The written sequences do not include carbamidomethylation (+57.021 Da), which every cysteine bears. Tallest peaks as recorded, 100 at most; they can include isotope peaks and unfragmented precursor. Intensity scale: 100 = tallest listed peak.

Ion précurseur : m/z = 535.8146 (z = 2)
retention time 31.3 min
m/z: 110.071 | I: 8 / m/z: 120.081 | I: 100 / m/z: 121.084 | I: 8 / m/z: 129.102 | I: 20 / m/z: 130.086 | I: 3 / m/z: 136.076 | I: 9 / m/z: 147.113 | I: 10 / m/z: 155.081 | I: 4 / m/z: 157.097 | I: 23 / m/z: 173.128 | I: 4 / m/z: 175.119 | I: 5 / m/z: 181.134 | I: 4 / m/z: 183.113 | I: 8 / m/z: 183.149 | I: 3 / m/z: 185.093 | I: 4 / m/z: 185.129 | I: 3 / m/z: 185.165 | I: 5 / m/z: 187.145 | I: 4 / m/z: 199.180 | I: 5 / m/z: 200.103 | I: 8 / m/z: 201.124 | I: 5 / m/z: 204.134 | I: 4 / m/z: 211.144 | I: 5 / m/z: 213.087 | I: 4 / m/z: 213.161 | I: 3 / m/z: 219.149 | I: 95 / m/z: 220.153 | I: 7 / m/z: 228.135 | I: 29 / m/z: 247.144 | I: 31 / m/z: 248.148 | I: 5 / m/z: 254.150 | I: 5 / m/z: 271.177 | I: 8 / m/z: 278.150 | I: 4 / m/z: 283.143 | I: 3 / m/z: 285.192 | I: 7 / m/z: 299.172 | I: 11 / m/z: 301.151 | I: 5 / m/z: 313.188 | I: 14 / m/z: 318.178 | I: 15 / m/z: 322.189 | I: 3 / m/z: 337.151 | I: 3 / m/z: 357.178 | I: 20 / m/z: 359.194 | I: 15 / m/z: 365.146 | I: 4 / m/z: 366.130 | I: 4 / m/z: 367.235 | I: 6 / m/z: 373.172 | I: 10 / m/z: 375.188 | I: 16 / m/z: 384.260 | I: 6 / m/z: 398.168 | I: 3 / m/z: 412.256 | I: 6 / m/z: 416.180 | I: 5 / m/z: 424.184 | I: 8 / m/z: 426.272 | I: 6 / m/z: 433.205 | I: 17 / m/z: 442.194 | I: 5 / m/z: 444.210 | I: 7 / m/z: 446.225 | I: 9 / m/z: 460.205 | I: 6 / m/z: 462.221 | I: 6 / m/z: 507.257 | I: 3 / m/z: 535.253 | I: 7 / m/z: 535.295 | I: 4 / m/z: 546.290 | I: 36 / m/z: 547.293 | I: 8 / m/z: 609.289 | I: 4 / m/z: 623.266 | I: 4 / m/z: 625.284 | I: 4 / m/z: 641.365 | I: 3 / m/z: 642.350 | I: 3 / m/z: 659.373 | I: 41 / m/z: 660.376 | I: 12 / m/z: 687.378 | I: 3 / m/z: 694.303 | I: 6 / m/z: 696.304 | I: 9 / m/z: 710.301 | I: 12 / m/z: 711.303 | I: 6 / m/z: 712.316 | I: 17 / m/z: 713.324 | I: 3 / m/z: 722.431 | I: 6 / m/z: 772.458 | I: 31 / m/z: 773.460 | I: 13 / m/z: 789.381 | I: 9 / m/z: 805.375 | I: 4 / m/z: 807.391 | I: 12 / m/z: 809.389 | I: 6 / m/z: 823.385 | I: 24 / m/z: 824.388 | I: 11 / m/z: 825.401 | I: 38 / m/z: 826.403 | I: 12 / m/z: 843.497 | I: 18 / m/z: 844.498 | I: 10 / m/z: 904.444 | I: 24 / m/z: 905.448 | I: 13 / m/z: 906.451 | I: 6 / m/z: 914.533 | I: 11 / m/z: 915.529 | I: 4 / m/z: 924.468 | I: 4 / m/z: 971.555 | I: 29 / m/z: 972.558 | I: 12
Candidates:
- VGAALLLDNGK - near certain, 99%
Calculated monoisotopic mass: 1069.6132 Da | Mass error: +1.4 ppm | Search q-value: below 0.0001 | Protein's organism: Flavobacterium johnsoniae | Stretches of unproven order: none
Annotation:
659.37 → y6
546.29 → y5
772.46 → y7
228.14 → b3
971.56 → y10
157.10 → b2
129.10 → a2
843.50 → y8
433.21 → y4
318.18 → y3
313.19 → internal GAAL
773.46 → y7 isotope
660.38 → y6 isotope
972.56 → y10 isotope
299.17 → b4
914.53 → y9
147.11 → y1
844.50 → y8 isotope
200.10 → internal GAA
271.18 → a4
547.29 → y5 isotope
412.26 → b5
384.26 → a5
416.18 → y4-NH3
301.15 → y3-NH3
915.53 → y9 isotope
204.13 → y2
642.35 → y6-NH3
641.37 → y6-H2O
130.09 → y1-NH3

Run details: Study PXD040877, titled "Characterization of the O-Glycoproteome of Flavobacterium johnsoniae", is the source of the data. Sample source (organism): Flavobacterium johnsoniae UW101. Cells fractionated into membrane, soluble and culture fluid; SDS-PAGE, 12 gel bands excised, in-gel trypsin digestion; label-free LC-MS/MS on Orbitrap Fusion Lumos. Sample details: strain: UW101; extract: SDS-PAGE gel bands, trypsin digest. The protease used was trypsin. Instrument = Orbitrap Fusion Lumos.